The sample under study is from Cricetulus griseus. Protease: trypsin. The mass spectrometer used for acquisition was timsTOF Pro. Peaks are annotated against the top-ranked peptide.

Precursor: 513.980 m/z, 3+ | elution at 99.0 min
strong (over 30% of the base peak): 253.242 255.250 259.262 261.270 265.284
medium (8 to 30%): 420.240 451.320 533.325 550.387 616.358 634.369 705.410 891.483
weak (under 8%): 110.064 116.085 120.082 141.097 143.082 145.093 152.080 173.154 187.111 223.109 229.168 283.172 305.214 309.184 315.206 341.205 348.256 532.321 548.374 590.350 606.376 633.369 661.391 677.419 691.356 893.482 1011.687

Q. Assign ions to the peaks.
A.
  634.369 b3
  616.358 b3-H2O
  451.320 y1
  420.240 b1
  705.410 b4
  533.325 b2
  550.387 y2
  891.483 b6
  677.419 a4
  305.214 intact tag
  606.376 a3

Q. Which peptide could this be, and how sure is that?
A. (+304.21)-DLTAADVVK(+304.21)
Confidence: 99%

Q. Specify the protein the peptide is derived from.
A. RalA-binding protein 1 (Ralbp1, G3HZ30), residues 148 to 156.

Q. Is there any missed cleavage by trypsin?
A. Missed sites: 0.

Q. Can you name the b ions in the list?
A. b1, b2, b3, b4 and b6.

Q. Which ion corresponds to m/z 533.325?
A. Ion b2 is the peak at m/z 533.325: the first 2 residues (DL), charge 1+.